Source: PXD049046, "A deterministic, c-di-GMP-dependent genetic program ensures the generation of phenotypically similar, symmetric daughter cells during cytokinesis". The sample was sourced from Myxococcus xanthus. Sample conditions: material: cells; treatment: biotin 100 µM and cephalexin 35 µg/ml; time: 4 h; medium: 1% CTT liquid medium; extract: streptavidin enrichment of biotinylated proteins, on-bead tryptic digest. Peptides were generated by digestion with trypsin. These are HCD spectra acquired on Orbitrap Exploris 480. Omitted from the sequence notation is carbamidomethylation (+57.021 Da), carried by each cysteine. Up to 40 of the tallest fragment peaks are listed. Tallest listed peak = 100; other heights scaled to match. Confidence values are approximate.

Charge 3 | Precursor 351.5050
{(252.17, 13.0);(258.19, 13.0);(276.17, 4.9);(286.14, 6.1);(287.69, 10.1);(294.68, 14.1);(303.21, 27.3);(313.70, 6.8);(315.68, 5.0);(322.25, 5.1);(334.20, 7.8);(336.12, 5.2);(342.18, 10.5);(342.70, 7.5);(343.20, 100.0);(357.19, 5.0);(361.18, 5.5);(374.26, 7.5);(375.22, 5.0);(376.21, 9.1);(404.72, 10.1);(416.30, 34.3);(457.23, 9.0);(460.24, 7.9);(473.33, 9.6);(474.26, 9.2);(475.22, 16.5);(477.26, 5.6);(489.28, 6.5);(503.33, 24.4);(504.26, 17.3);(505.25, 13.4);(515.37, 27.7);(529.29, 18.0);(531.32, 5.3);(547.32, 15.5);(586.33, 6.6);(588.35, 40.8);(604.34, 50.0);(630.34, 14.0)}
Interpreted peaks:
- y2+, 303.21
- y3+, 374.26
- y4+, 473.33
- y5+, 588.35
- y5++, 294.68
- y6++, 376.21
- y7++, 404.72
- y8-H2O++, 460.24
- internal-DVA, 286.14
- internal-GYD, 336.12
Sequence: DEGYDVAKR (near certain)
PTMs: none | Elemental formula: C44H69N13O17 | Theoretical neutral mass: 1051.4934 Da | Intensity explained: 23% | Backbone bonds with an ion: 6 of 8 | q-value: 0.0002 | Precursor neutral mass: 1051.493 Da | Residues the ladder does not order: D1-E2, K8-R9